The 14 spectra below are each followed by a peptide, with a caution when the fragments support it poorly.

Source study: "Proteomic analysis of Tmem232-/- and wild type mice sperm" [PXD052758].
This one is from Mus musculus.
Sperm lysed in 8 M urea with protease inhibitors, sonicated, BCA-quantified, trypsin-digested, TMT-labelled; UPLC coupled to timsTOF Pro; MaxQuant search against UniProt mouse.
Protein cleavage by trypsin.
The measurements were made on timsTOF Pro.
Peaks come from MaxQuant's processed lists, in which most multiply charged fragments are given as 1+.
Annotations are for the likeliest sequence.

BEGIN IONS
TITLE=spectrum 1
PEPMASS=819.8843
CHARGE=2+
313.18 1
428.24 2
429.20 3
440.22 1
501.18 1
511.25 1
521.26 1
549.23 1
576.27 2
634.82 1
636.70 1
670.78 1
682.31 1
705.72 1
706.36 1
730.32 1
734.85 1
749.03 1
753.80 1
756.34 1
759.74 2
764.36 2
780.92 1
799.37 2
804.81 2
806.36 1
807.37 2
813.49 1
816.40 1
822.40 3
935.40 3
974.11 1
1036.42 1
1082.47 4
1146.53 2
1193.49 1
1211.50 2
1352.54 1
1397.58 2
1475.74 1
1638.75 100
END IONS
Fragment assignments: 576.27 is y5, 806.36 is y7, 935.40 is y8, 1082.47 is y9, 1211.50 is y10, 670.78 is y11^2, 1397.58 is y12, 1193.49 is y10-H2O, 1146.53 is b10-H2O, 1638.75 is precursor
Best hit: KLGEEFEETTADNR (90%)
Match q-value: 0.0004
Observed mass: 1637.754 Da
Order not shown by the fragments: K1-L2, E8-T9, T10-R14

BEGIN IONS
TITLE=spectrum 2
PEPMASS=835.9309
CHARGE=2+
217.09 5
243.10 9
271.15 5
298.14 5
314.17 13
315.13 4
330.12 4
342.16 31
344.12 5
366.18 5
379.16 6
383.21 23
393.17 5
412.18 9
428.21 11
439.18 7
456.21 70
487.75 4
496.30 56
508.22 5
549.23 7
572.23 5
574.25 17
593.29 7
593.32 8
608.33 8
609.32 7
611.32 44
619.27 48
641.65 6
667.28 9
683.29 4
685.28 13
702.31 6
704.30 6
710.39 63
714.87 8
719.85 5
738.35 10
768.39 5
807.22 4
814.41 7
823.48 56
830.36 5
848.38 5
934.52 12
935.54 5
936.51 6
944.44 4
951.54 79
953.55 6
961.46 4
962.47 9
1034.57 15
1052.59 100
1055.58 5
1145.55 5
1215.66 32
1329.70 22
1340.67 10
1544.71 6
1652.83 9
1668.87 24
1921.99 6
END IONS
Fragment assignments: 383.21 is y3, 496.30 is y4, 611.32 is y5, 710.39 is y6, 823.48 is y7, 951.54 is y8, 1052.59 is y9, 1215.66 is y10, 608.33 is y10^2, 1329.70 is y11, 714.87 is y12^2, 243.10 is b2, 342.16 is b3, 456.21 is b4, 619.27 is b5, 848.38 is b7, 961.46 is b8, 366.18 is y3-NH3, 593.32 is y5-H2O, 934.52 is y8-NH3, 1034.57 is y9-H2O, 439.18 is b4-NH3, 702.31 is b6-H2O, 830.36 is b7-H2O, 944.44 is b8-NH3, 314.17 is a3, 428.21 is a4
Best hit: (+26)-TDVNYTQLVDLHAR (90%)
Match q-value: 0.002
Observed mass: 1669.847 Da
Order not shown by the fragments: T1-D2, H12-R14

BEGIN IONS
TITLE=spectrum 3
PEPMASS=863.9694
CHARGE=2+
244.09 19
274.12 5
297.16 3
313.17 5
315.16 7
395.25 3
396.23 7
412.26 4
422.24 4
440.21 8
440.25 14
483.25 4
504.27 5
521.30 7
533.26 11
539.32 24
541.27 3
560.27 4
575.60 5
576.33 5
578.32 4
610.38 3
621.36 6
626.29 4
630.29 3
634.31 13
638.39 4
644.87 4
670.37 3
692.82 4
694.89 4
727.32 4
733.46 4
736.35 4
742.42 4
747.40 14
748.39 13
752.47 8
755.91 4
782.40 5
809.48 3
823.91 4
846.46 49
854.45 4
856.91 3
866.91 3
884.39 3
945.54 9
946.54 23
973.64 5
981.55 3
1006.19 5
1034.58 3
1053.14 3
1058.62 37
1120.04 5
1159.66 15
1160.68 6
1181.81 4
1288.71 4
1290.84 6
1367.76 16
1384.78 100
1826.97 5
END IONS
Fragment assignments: 533.26 is y5, 634.31 is y6, 747.40 is y7, 846.46 is y8, 945.54 is y9, 1058.62 is y10, 1159.66 is y11, 1384.78 is y13, 742.42 is y14^2, 244.09 is b3, 440.21 is b5, 782.40 is b8, 521.30 is y10-NH3^2, 1367.76 is y13-NH3, 539.32 is internal PQTLV, 638.39 is internal PQTLVV
Best hit: N(deam)AGVPQTLVVITSSSPR (90%)
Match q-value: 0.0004
From protein: Collagen alpha-5(VI) chain (Col6a5, A6H584)
Observed mass: 1725.924 Da
Order not shown by the fragments: N1-G3, S13-R17

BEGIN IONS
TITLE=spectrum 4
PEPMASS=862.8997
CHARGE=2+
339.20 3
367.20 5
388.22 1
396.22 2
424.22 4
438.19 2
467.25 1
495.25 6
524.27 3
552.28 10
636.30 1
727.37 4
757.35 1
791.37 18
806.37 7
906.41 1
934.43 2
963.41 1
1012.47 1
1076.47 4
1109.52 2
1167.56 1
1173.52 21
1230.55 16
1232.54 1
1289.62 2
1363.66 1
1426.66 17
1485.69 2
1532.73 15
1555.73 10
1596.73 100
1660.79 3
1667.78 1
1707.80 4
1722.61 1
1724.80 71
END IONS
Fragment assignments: 791.37 is y7, 963.41 is y9, 1076.47 is y10, 1173.52 is y11, 1230.55 is y12, 1426.66 is y14, 1596.73 is y16, 1667.78 is y17, 495.25 is b6, 552.28 is b7, 934.43 is b11, 727.37 is y7-CH4SO, 1012.47 is y10-CH4SO, 1109.52 is y11-CH4SO, 1532.73 is y16-CH4SO, 1724.80 is precursor, 367.20 is internal P(ox)GPV, 424.22 is internal P(ox)GPVG
Best hit: GAP(ox)GPVGPP(ox)GDP(ox)GLM(ox)GER (70%)
Observed mass: 1723.785 Da

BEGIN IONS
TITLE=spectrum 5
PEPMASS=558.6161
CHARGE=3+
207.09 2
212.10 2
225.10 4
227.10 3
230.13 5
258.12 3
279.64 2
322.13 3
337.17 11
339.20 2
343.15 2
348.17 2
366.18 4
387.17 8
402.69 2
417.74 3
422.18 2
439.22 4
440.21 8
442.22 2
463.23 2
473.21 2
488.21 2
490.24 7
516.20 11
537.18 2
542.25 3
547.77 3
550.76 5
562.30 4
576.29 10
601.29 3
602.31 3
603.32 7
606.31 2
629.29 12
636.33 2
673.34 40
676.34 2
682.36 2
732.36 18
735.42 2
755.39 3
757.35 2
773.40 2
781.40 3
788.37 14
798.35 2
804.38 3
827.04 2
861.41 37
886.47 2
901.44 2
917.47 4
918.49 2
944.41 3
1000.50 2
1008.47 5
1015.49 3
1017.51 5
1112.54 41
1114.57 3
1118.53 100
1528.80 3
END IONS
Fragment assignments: 439.22 is y3, 576.29 is y4, 673.34 is y5, 337.17 is y5^2, 788.37 is y6, 901.44 is y7, 1015.49 is y8, 1112.54 is y9, 606.31 is y10^2, 366.18 is b3, 463.23 is b4, 562.30 is b5, 773.40 is b7, 886.47 is b8, 279.64 is y4-H2O^2, 442.22 is y7-H2O^2, 547.77 is y9-H2O^2, 348.17 is b3-H2O, 755.39 is b7-H2O, 225.10 is a2, 440.21 is internal PNLD, 636.33 is internal PVPNLD
Best hit: N(deam)HLPVPNLDPHTYR (95%)
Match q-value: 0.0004
From protein: Sulfite oxidase, mitochondrial (Suox, Q8R086)
Observed mass: 1672.826 Da
Order not shown by the fragments: N1-L3, T12-R14

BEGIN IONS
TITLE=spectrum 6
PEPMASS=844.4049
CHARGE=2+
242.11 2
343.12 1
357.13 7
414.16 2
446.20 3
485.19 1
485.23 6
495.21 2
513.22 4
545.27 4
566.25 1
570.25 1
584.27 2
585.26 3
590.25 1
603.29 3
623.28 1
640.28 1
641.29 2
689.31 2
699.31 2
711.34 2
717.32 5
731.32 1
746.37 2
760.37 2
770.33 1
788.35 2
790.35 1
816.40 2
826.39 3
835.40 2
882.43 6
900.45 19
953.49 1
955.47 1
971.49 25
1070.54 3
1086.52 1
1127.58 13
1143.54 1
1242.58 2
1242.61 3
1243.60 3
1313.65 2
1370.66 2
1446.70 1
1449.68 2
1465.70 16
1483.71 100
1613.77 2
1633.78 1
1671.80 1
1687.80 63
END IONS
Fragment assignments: nothing assigned
Best hit: unknown
Observed mass: 1686.795 Da

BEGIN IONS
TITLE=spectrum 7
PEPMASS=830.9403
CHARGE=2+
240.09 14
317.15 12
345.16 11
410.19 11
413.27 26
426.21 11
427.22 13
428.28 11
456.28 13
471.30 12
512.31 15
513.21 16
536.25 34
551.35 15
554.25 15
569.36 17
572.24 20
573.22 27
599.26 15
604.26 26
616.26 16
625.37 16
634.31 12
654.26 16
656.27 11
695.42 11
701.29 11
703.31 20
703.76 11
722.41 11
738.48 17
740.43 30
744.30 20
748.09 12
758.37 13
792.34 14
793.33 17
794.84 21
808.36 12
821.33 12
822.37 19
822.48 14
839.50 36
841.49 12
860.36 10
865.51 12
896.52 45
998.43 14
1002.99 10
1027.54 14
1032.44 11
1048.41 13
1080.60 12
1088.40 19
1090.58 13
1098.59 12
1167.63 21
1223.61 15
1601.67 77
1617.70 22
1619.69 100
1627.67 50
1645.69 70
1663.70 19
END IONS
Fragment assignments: 822.37 is y8, 413.27 is b4, 569.36 is b6, 740.43 is b8, 839.50 is b9, 896.52 is b10, 1027.54 is b11, 1098.59 is b12, 551.35 is b6-H2O, 722.41 is b8-H2O, 822.48 is b9-NH3, 1080.60 is b12-H2O
Best hit: ITVVGVGNVGMAC(cam)AISI (90%)
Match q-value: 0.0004
From protein: L-lactate dehydrogenase C chain (Ldhc, P00342)
Observed mass: 1659.866 Da
Order not shown by the fragments: I1-V4, G5-V6, G7-N8, C13-I17

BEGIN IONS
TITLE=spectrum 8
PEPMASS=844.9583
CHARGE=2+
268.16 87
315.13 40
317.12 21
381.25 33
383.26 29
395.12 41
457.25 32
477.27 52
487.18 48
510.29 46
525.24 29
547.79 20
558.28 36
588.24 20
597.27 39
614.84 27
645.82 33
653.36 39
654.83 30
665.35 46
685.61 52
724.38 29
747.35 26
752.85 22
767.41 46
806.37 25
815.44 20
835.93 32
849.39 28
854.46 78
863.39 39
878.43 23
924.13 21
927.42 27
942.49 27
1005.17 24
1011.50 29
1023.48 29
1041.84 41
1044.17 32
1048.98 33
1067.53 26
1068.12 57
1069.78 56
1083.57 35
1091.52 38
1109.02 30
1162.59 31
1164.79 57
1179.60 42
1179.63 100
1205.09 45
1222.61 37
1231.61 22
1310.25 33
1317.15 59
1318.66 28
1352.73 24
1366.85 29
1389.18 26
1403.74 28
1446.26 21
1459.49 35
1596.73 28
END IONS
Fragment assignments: 457.25 is y4, 854.46 is y7, 477.27 is y8^2, 1179.63 is y10, 654.83 is y11^2, 268.16 is b3, 381.25 is b4, 510.29 is b5, 1162.59 is y10-NH3, 645.82 is y11-H2O^2, 1403.74 is y12-H2O, 665.35 is b12-NH3^2
Best hit: (+26)-AGLLEPEVFHLNPAR (35%)
Observed mass: 1687.902 Da

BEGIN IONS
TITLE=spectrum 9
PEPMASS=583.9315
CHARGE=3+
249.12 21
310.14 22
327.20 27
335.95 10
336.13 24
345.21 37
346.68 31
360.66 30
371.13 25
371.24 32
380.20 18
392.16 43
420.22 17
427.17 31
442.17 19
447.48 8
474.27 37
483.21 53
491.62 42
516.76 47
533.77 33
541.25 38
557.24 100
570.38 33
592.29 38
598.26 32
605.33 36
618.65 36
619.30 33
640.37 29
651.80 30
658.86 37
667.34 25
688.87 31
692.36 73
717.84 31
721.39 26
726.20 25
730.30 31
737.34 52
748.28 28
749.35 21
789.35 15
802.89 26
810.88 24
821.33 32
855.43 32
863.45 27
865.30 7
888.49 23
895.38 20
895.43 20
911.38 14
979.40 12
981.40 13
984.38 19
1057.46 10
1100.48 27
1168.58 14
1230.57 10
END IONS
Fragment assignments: 345.21 is y3, 605.33 is y5, 692.36 is y6, 346.68 is y6^2, 855.43 is y7, 651.80 is y10^2, 737.34 is y12^2, 895.38 is b7, 327.20 is y3-H2O, 730.30 is b6-H2O, 249.12 is a2
Best hit: FEGNHYFYSPYPTK (90%)
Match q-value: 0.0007
From protein: Dolichyl-diphosphooligosaccharide--protein glycosyltransferase subunit 1 (Rpn1, Q91YQ5)
Observed mass: 1748.773 Da
Order not shown by the fragments: F1-E2, G3-N4, H5-F7, P10-Y11, P12-K14

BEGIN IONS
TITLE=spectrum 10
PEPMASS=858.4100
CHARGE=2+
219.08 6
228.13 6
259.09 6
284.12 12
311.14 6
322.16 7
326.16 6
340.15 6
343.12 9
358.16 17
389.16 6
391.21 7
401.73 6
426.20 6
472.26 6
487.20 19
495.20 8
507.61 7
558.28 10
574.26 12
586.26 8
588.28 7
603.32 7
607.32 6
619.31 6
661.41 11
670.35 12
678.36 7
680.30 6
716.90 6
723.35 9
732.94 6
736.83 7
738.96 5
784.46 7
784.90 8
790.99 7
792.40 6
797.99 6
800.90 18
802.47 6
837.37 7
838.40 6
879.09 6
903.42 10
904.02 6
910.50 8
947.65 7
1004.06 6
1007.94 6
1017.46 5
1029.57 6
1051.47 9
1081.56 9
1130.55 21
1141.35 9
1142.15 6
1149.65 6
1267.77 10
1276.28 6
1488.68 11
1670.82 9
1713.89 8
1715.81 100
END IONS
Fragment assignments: 903.42 is y8, 1017.46 is y9, 1130.55 is y10, 800.90 is y14^2, 358.16 is b3, 487.20 is b4, 586.26 is b5, 1051.47 is b9, 391.21 is y3-NH3, 792.40 is y14-NH3^2, 340.15 is b3-H2O, 558.28 is a5, 1715.81 is precursor
Best hit: DLEEVLNSELSGNFK with a sodium ion in place of a proton (+21.982 Da); the site is not settled (90%)
From protein: Annexin A13 (Anxa13, Q99JG3)
Observed mass: 1714.805 Da

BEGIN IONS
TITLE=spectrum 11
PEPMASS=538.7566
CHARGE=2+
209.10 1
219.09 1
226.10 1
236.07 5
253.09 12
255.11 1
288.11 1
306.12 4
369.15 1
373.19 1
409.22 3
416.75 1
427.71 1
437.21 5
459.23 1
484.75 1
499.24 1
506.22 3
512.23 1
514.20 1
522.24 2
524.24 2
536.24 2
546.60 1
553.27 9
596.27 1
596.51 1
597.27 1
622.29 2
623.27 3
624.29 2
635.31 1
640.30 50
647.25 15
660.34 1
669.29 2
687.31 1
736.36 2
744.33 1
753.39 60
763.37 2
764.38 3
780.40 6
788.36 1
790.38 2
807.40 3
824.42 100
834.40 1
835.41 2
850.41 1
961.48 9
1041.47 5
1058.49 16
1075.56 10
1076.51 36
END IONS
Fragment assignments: 553.27 is y4, 640.30 is y5, 753.39 is y6, 824.42 is y7, 961.48 is y8, 253.09 is b2, 437.21 is b4, 524.24 is b5, 687.31 is b6, 788.36 is b7, 373.19 is y3-NH3, 536.24 is y4-NH3, 622.29 is y5-H2O, 623.27 is y5-NH3, 736.36 is y6-NH3, 807.40 is y7-NH3, 306.12 is b3-H2O, 669.29 is b6-H2O, 409.22 is a4, 1076.51 is precursor, 209.10 is internal HA
Best hit: DHAISYTNR (99%)
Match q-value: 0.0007
From protein: CUB and zona pellucida-like domain-containing protein 1 (Cuzd1, P70412)
Observed mass: 1075.499 Da
Order not shown by the fragments: N8-R9

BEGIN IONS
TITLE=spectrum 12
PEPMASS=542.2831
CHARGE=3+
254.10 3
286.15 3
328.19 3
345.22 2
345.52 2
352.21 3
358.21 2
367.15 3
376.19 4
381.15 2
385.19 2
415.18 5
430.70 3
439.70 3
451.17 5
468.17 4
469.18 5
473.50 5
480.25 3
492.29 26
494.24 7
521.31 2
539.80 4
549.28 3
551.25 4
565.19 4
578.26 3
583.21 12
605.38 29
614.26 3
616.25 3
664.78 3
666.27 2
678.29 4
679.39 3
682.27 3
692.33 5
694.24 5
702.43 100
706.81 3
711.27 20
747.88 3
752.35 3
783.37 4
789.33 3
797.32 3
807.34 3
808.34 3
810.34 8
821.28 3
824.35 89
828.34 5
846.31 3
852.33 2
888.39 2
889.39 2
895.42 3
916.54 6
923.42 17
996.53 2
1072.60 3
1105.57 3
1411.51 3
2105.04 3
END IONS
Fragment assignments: 345.22 is y3, 492.29 is y4, 605.38 is y5, 702.43 is y6, 494.24 is b4, 824.35 is b7, 923.42 is b8, 328.19 is y3-NH3, 895.42 is a8, 358.21 is internal PLF, 381.15 is internal QDH
Best hit: IQDHTNDVPLFLGR (90%)
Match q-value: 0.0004
From protein: Alpha-1-antitrypsin 1-6 (Serpina1f, Q9DCQ7)
Observed mass: 1623.827 Da
Order not shown by the fragments: I1-H4, T5-D7, L12-R14

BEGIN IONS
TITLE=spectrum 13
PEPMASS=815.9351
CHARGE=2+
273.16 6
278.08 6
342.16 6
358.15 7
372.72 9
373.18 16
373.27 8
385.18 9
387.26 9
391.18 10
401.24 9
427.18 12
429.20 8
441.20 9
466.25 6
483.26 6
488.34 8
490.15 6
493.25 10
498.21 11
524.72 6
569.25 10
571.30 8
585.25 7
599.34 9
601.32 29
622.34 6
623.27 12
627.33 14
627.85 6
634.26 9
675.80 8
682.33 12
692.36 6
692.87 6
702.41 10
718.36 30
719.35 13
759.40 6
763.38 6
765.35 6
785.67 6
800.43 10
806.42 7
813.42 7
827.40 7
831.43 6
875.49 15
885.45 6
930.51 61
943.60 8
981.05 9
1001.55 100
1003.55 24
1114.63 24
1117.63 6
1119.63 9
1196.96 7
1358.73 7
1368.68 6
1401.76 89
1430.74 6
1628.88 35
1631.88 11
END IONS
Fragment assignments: 391.18 is y3, 718.36 is y6, 930.51 is y8, 1001.55 is y9, 1114.63 is y10, 622.34 is y11^2, 498.21 is b5-H2O, 682.33 is b7-H2O, 806.42 is precursor-H2O^2
Best hit: SLADELALVDVLEDK at M+1 (90%)
Observed mass: 1629.856 Da (M+1 peak)
Order not shown by the fragments: S1-D4, L8-V9, D10-L12, E13-K15

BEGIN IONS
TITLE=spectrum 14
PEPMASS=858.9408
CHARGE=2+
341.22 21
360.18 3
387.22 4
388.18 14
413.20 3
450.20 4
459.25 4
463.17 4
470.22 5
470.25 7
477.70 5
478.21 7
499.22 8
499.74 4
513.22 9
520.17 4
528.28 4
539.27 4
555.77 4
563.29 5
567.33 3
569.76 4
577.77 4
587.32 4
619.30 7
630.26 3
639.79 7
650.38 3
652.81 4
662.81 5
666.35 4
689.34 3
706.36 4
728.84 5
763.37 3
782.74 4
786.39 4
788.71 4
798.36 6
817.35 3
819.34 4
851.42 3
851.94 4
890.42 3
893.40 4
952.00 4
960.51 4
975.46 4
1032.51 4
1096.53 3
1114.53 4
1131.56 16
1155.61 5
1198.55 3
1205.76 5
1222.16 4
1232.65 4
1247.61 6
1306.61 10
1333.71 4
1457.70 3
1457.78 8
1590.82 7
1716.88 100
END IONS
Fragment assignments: 341.22 is y3, 975.46 is y9, 1032.51 is y10, 1131.56 is y11, 1457.78 is y14, 388.18 is b4, 1247.61 is b13, 1114.53 is y11-NH3, 470.22 is b5-NH3, 1716.88 is precursor
Best hit: TSAQVVVGPVSEAEPPK + a sodium ion in place of a proton (+21.982 Da) (site open) (40%)
Observed mass: 1715.867 Da